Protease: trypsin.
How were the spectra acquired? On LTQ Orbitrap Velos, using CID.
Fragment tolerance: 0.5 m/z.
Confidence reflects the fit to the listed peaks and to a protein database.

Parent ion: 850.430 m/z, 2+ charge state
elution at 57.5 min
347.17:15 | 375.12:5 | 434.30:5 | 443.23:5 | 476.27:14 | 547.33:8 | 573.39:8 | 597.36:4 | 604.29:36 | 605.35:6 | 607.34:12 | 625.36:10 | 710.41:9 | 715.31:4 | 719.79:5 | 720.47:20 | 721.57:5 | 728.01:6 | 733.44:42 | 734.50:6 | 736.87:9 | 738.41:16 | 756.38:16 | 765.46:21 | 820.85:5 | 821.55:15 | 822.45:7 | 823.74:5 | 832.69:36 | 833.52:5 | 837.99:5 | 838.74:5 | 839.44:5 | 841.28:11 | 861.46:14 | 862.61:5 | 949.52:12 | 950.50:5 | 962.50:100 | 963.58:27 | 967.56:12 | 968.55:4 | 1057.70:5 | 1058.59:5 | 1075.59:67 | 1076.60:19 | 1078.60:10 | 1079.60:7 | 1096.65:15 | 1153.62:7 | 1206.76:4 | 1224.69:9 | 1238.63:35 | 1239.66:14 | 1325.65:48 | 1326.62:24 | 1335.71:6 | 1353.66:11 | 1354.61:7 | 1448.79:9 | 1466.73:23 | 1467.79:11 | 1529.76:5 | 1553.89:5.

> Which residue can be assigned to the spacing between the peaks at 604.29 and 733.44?
The gap amounts to 129.15; the matching residue is glutamate (E) at residue mass 129.04.

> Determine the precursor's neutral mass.
Computed: 1698.845 Da. Method: (m/z − 1.00728) × 2.

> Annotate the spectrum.
y3 at 347.17; y4 at 476.27; y5 at 547.33; y6 at 604.29; y7 at 733.44; y8 at 861.46; y9 at 962.50; y10 at 1075.59; y11 at 1238.63; y12 at 1325.65; y13(2+) at 736.87; y14 at 1529.76; y14(2+) at 765.46; b4 at 375.12; b6 at 625.36; b7 at 738.41; b8 at 839.44; b9 at 967.56; b10 at 1096.65; b11 at 1153.62; b12 at 1224.69; b13 at 1353.66; b14 at 1466.73; b15 at 1553.89; y7-H2O at 715.31; y10-H2O at 1057.70; y13-H2O(2+) at 728.01; y14-H2O(2+) at 756.38; b6-H2O at 607.34; b7-H2O at 720.47; b9-H2O at 949.52; b10-H2O at 1078.60; b13-H2O at 1335.71; b14-H2O at 1448.79; a5 at 434.30; a6 at 597.36; a7 at 710.41; precursor-H2O(2+) at 841.28; y6 isotope at 605.35; b7-H2O isotope at 721.57; y7 isotope at 734.50; y8 isotope at 862.61; y9 isotope at 963.58; b9 isotope at 968.55; y10 isotope at 1076.60; y11 isotope at 1239.66; y12 isotope at 1326.62; b13 isotope at 1354.61; b14 isotope at 1467.79

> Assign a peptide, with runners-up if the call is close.
GIGFSYLTQEGAEISK, probability 99%

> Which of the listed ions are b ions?
b4, b6, b7, b8, b9, b10, b11, b12, b13, b14 and b15.